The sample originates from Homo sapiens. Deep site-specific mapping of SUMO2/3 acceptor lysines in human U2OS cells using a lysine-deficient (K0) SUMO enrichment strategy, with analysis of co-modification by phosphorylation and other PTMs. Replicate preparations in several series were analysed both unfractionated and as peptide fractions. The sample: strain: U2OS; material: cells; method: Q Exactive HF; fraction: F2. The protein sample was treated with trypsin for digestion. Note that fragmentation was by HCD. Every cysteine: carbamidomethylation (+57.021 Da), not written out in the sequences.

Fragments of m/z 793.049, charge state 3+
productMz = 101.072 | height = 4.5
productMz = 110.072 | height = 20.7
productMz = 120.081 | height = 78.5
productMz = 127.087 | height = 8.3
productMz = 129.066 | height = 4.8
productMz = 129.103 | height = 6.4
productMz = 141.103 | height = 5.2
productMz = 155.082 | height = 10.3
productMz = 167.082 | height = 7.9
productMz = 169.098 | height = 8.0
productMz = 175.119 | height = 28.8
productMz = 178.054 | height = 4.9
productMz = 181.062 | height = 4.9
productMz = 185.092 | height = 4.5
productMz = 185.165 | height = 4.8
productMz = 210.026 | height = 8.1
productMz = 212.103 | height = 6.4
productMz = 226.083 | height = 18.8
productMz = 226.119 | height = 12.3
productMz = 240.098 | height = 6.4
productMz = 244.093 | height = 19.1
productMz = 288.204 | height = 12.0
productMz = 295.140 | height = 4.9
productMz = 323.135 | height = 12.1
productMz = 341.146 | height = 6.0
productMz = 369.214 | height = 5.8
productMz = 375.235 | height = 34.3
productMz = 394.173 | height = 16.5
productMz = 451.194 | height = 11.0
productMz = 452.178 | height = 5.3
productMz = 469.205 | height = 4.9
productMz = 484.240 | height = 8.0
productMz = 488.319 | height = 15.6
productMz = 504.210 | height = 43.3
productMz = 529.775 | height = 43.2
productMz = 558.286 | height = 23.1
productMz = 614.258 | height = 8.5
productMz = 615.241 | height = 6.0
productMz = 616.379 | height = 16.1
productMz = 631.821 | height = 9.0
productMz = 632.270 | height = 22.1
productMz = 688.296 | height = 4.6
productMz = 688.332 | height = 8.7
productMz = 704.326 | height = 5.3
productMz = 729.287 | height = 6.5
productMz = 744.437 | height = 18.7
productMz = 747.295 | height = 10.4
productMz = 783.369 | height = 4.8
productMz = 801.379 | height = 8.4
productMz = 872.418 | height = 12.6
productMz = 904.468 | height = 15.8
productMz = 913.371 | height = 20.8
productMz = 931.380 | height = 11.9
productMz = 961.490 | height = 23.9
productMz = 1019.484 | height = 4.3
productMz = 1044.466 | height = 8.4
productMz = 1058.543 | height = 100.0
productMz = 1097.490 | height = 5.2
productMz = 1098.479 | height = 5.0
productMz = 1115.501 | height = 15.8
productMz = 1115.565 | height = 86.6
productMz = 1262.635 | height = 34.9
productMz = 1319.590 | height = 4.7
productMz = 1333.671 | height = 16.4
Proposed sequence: ENPAGYDPSLAFGPGCQQLSIR - 0.99
Molecular formula: C103H157N29O34S
Explained intensity: 88%
Backbone bonds with an ion: 18 of 21
Protein: Protein Wiz (WIZ, O95785)
Protein's organism: Homo sapiens
Neutral mass: 2376.125 Da
Order taken from the database: E1-N2, A4-G5, P8-S9
Peak labels:
1058.543: y9
1115.565: y10
120.081: immonium F
504.210: internal-PAGYD
529.775: y9^2+
1262.635: y11
375.235: y3
175.119: y1
961.490: y8
558.286: y10^2+
632.270: b6
913.371: b9-H2O
244.093: b2
226.083: b2-H2O
744.437: y6
394.173: b4-H2O
1333.671: y12
616.379: y5
904.468: y7
1115.501: b11
488.319: y4
226.119: internal-PAG
323.135: b3-H2O
288.204: y2
931.380: b9
451.194: b5-H2O
747.295: b7
155.082: internal-GP
631.821: y11^2+
614.258: b6-H2O
1044.466: b10
127.087: internal-GP-CO
169.098: internal-PA
167.082: internal-PS-H2O
729.287: b7-H2O
212.103: internal-NP
341.146: b3
615.241: b6-NH3
369.214: internal-PSLA
452.178: b5-NH3
1097.490: b11-H2O
141.103: internal-PA-CO
1098.479: b11-NH3
469.205: b5
129.066: internal-AG
1319.590: b13
101.072: immonium Q
185.092: internal-PS